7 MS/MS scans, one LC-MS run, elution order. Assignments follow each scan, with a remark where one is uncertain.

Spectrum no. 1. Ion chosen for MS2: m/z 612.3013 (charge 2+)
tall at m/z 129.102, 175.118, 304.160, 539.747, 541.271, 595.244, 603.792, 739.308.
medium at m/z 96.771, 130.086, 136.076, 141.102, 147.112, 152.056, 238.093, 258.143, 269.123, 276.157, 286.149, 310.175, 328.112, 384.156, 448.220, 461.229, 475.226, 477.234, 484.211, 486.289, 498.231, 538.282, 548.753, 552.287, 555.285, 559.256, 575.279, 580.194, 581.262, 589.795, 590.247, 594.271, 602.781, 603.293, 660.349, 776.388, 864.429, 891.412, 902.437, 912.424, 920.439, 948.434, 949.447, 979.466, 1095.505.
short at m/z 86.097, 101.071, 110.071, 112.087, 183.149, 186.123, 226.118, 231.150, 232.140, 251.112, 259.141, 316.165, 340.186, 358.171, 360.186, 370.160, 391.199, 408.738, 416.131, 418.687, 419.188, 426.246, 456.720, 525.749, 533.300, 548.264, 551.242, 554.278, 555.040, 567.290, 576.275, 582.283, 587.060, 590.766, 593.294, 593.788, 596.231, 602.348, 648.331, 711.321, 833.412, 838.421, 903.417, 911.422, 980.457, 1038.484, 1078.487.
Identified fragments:
  101.07 Imm-Q
  112.09 Imm-R-NH3
  175.12 y(1)
  259.14 b(2)-NH3
  286.15 y(2)-H2O
  304.16 y(2)
  419.19 y(3)
  448.22 b(3)
  539.75 y(8)-NH3²⁺
  548.26 y(8)²⁺
  559.26 b(4)-NH3
  576.28 b(4)
  603.29 parent-H2O²⁺
  603.79 parent-NH3²⁺
  648.33 y(5)
  776.39 y(6)
  902.44 b(7)-H2O
  903.42 b(7)-NH3
  920.44 b(7)
  948.43 y(7)
  1078.49 y(8)-NH3
  1095.51 y(8)
Rank 1: KFD[Carbamidomethyl]QTKDER (weak, 55%)

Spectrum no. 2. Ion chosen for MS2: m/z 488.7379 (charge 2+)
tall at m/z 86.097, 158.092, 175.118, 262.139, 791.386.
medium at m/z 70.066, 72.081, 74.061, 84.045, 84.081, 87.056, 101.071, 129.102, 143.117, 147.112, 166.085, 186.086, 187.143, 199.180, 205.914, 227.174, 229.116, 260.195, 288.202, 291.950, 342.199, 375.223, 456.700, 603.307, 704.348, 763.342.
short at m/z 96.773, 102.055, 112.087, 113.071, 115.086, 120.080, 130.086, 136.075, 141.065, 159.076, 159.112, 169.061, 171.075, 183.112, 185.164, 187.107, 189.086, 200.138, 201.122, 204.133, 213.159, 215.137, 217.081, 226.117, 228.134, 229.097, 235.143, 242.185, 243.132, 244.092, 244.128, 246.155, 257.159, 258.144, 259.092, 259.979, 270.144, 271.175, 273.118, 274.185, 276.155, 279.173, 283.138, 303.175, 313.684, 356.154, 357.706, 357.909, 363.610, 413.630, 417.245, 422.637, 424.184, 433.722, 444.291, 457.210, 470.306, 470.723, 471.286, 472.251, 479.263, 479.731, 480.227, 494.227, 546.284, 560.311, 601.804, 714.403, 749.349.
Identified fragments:
  74.06 Imm-T
  84.05 Imm-E-H2O
  86.10 Imm-L/I
  87.06 a(1)
  102.06 Imm-E
  112.09 Imm-R-NH3
  158.09 a(2)
  175.12 y(1)
  186.09 b(2)
  271.18 y(2)-NH3
  273.12 b(3)
  288.20 y(2)
  356.15 b(4)-H2O
  417.25 y(3)
  479.73 parent-H2O²⁺
  480.23 parent-NH3²⁺
  546.28 y(4)
  603.31 y(5)
  704.35 y(6)
  791.39 y(7)
Rank 1: [Carbamidomethyl]-GASTGEELR (moderate, 65%)

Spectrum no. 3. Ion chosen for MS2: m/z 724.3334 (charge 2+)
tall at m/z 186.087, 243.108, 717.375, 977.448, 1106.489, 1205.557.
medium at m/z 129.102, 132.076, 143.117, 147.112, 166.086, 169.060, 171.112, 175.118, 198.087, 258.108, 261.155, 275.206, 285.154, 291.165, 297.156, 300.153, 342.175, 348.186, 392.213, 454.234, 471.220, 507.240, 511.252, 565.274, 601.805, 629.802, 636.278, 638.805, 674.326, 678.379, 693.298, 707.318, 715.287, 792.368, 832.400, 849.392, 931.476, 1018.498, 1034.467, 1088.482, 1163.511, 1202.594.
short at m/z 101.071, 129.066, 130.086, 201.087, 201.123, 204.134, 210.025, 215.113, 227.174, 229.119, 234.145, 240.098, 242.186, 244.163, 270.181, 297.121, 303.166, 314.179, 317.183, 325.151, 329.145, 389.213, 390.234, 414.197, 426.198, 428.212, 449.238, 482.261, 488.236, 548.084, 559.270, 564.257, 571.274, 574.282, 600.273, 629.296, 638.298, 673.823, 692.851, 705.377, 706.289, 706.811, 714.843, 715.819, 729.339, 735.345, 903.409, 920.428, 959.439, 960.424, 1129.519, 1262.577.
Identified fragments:
  101.07 Imm-Q
  129.10 y(1)-H2O
  130.09 y(1)-NH3
  147.11 y(1)
  215.11 a(2)
  234.15 y(2)
  243.11 b(2)
  285.15 internal-QGV
  314.18 a(3)
  317.18 y(3)-H2O
  325.15 b(3)-NH3
  342.18 b(3)
  392.21 y(4)
  414.20 internal-QVEG
  471.22 b(4)
  507.24 y(5)
  636.28 y(6)
  715.82 parent-NH3²⁺
  735.35 y(7)
  792.37 y(8)
  903.41 y(9)-NH3
  920.43 y(9)
  959.44 y(10)-H2O
  960.42 y(10)-NH3
  977.45 y(10)
  1088.48 y(11)-H2O
  1106.49 y(11)
  1205.56 y(12)
Rank 1: [Carbamidomethyl]-GQVEGQGVEDGTSK (moderate, 75%)

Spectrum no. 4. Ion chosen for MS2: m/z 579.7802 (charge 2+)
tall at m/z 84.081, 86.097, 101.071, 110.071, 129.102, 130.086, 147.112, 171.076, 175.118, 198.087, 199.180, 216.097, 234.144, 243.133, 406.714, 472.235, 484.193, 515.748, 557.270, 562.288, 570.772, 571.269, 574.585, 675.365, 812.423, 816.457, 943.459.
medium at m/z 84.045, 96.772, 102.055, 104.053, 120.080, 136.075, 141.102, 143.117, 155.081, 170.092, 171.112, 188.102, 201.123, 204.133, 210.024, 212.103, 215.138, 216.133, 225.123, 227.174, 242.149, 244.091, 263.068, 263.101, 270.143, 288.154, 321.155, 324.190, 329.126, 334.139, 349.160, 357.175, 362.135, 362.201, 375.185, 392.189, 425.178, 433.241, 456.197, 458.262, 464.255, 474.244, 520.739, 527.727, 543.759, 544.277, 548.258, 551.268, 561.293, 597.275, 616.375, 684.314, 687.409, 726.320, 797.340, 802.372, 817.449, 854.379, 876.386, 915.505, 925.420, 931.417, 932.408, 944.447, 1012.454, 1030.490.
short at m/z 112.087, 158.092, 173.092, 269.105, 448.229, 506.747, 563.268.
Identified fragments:
  84.05 Imm-E-H2O
  84.08 Imm-K-NH3
  86.10 Imm-L/I
  101.07 a(1)
  102.06 Imm-E
  104.05 Imm-M
  110.07 Imm-H
  129.10 y(1)-H2O
  130.09 y(1)-NH3
  147.11 y(1)
  188.10 a(2)
  198.09 b(2)-H2O
  215.14 internal-LE-CO
  216.10 b(2)
  216.13 y(2)-H2O
  225.12 internal-LE-H2O
  234.14 y(2)
  243.13 internal-LE
  269.11 internal-MH
  288.15 y(3)-NH3
  329.13 b(3)-H2O
  362.20 y(4)
  406.71 y(8)²⁺
  433.24 y(5)
  456.20 a(4)
  472.24 y(9)²⁺
  484.19 b(4)
  506.75 y(10)-H2O²⁺
  515.75 y(10)²⁺
  544.28 y(6)-H2O
  570.77 parent-H2O²⁺
  571.27 parent-NH3²⁺
  597.28 b(5)
  675.37 y(7)
  726.32 b(6)
  812.42 y(8)
  854.38 b(8)
  925.42 b(9)
  943.46 y(9)
  1012.45 b(10)
  1030.49 y(10)
Rank 1: [Carbamidomethyl]-ASMHLEAGASK (strong, 90%)

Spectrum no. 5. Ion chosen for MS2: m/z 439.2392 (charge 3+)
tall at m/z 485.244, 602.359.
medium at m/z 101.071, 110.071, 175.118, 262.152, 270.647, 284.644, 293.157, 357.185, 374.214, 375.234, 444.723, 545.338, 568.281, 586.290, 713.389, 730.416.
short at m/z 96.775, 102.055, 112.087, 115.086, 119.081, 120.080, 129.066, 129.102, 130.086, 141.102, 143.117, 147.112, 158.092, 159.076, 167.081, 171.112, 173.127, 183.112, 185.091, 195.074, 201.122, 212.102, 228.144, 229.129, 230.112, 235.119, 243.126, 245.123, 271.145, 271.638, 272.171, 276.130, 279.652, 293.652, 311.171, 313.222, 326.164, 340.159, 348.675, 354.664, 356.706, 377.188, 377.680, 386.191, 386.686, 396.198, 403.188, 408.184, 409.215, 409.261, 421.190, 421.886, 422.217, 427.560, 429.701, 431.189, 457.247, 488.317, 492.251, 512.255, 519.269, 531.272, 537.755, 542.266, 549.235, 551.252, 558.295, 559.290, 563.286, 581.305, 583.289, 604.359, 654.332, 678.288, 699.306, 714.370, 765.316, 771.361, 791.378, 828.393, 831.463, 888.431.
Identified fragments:
  101.07 Imm-Q
  102.06 Imm-E
  112.09 Imm-R-NH3
  143.12 internal-GL-CO
  158.09 y(1)-NH3
  171.11 internal-GL
  173.13 internal-IS-CO
  175.12 y(1)
  183.11 internal-IS-H2O
  201.12 internal-IS
  212.10 internal-QT-H2O
  228.14 b(2)
  230.11 internal-QT
  243.13 b(4)²⁺
  245.12 y(2)-NH3
  262.15 y(2)
  284.64 b(5)-H2O²⁺
  293.65 b(5)²⁺
  340.16 b(3)-NH3
  348.68 b(6)-H2O²⁺
  356.71 y(7)-H2O²⁺
  357.19 b(3)
  375.23 y(3)
  377.19 b(7)-H2O²⁺
  377.68 b(7)-NH3²⁺
  386.19 b(7)²⁺
  457.25 a(4)
  485.24 b(4)
  488.32 y(4)
  519.27 b(10)-NH3²⁺
  545.34 y(5)
  558.30 a(5)
  568.28 b(5)-H2O
  586.29 b(5)
  602.36 y(6)
  713.39 y(7)-NH3
  730.42 y(7)
  828.39 b(8)
  831.46 y(8)
Rank 1: RAEQTQGGLISR (very strong, 99%)

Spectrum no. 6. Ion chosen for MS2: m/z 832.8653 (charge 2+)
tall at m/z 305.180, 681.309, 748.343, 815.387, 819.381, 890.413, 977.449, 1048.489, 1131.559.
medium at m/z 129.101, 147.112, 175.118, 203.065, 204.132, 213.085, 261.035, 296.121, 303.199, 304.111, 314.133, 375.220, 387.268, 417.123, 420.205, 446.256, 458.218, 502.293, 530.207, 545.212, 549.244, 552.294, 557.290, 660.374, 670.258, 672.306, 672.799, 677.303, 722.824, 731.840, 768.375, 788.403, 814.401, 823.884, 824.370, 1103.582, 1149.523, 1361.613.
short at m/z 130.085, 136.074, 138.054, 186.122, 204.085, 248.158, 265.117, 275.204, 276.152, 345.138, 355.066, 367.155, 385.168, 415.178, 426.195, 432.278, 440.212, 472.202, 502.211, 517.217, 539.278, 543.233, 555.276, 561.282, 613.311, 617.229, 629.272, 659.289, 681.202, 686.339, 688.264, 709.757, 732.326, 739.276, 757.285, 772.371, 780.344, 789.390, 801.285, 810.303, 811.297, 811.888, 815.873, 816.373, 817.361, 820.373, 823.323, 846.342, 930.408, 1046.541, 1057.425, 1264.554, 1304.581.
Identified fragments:
  129.10 y(1)-H2O
  130.09 y(1)-NH3
  147.11 y(1)
  203.07 b(2)
  213.09 internal-PD
  248.16 y(2)
  296.12 internal-DTP-H2O
  304.11 b(3)
  314.13 internal-DTP
  385.17 internal-PDTA
  415.18 internal-TPDT
  420.21 y(3)
  472.20 internal-PDTAS
  543.23 internal-PDTASA
  549.24 y(4)
  617.23 b(6)
  659.29 y(5)-H2O
  670.26 b(7)-H2O
  672.31 y(13)-H2O²⁺
  672.80 y(13)-NH3²⁺
  677.30 y(5)
  681.31 y(13)²⁺
  688.26 b(7)
  722.82 y(14)-H2O²⁺
  731.84 y(14)²⁺
  748.34 y(6)
  757.29 b(8)-H2O
  780.34 y(15)-H2O²⁺
  819.38 y(7)
  846.34 b(9)
  890.41 y(8)
  977.45 y(9)
  1048.49 y(10)
  1149.52 y(11)
  1264.55 y(12)
  1361.61 y(13)
Rank 1: SDTPDTASAAAQED[Carbamidomethyl]TK (weak, 55%) / SDTPDTASAAAQEDTK[Carbamidomethyl] (very weak, 10%)

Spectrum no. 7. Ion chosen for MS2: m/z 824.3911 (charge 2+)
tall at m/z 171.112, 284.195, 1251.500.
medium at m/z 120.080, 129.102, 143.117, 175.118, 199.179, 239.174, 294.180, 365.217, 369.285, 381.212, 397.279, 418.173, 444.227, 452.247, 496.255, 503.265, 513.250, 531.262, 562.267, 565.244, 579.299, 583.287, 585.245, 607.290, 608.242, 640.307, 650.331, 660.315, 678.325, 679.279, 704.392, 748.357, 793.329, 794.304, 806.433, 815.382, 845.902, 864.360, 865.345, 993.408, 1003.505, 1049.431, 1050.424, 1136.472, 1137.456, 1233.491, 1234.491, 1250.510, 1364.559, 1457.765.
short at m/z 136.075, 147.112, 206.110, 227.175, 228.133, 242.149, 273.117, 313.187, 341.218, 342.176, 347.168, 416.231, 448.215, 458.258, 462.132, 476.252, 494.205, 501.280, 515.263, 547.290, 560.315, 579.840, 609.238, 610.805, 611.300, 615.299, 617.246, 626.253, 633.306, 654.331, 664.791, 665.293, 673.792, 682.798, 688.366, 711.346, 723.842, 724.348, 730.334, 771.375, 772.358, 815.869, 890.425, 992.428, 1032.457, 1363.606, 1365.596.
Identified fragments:
  143.12 a(2)
  171.11 b(2)
  175.12 y(1)
  199.18 internal-LI-CO
  227.18 internal-LI
  228.13 internal-IN
  273.12 y(2)-NH3
  284.20 b(3)
  341.22 internal-LIN
  347.17 y(3)
  369.29 a(4)
  397.28 b(4)
  448.22 y(4)
  608.24 y(5)
  617.25 y(12)-H2O²⁺
  626.25 y(12)²⁺
  673.79 y(13)-H2O²⁺
  679.28 y(6)
  682.80 y(13)²⁺
  730.33 y(14)-H2O²⁺
  794.30 y(7)
  815.38 parent-H2O²⁺
  815.87 parent-NH3²⁺
  865.35 y(8)
  993.41 y(9)
  1050.42 y(10)
  1137.46 y(11)
  1233.49 y(12)-H2O
  1234.49 y(12)-H2O M+1
  1251.50 y(12)
Rank 1: AVLINSGQAN[Deamidated]AC[Carbamidomethyl]TGDR (very strong, 98%)

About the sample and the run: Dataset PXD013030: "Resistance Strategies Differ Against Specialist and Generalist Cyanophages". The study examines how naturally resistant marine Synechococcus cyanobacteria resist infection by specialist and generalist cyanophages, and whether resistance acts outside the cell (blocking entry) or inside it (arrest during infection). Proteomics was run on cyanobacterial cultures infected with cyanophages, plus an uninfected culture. Conditions of this sample: organism: Synechococcus; treatment: cyanophage infection. For digestion, trypsin was used. Run on Q Exactive, fragmented with HCD.